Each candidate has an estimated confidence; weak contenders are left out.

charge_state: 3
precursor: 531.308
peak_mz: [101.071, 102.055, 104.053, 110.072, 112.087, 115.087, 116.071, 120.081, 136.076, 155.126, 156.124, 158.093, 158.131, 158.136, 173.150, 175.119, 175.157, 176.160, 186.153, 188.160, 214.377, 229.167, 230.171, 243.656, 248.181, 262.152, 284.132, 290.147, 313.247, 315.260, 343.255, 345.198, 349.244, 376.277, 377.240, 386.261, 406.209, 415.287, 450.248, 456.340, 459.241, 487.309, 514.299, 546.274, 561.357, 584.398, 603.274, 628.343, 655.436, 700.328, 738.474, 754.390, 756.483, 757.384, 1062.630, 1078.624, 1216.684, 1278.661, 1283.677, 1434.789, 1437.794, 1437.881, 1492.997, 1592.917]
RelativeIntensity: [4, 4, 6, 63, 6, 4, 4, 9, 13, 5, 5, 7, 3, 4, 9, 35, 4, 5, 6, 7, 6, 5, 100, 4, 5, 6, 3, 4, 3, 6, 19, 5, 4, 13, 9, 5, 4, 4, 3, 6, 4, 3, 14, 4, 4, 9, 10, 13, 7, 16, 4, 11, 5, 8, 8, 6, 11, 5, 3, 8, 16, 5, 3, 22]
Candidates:
1. (+229.16)-FHNEVGK(+229.16)FR: secure, 98%
PTMs: a TMT 6/10/11-plex tag on the N-terminus and a TMT 6/10/11-plex tag on K7; Chemical formula: C68[13C]8H116N18[15N]2O17; Bond coverage: 5 of 8; Residues the ladder does not order: V5-F8
Fragment annotation:
y_1 175.119
y_7 1078.624
b_1 377.240
b_2 514.299
b_3 628.343
b_4 757.384
y_1-NH3 158.093
a_1 349.244
immonium E 102.055
immonium H 110.072
immonium R-NH3 112.087
immonium F 120.081
intact tag 230.171

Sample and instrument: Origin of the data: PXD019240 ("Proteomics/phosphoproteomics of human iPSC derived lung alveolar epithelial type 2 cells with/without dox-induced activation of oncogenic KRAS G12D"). The sample analysed here came from Homo sapiens. Experimental condition: strain: iPSC line with NKX2-1 GFP and SFTPC tdTomato reporters; material: iPSC-derived alveolar epithelial type 2 cells; genotype: doxycycline-inducible KRAS G12D in AAVS1; extract: whole proteome; tmt mix: doxycycline vs vehicle. Proteins were proteolysed with trypsin. Acquisition instrument: Q Exactive HF-X. Charge deconvolution was applied to those fragments whose charge was readable.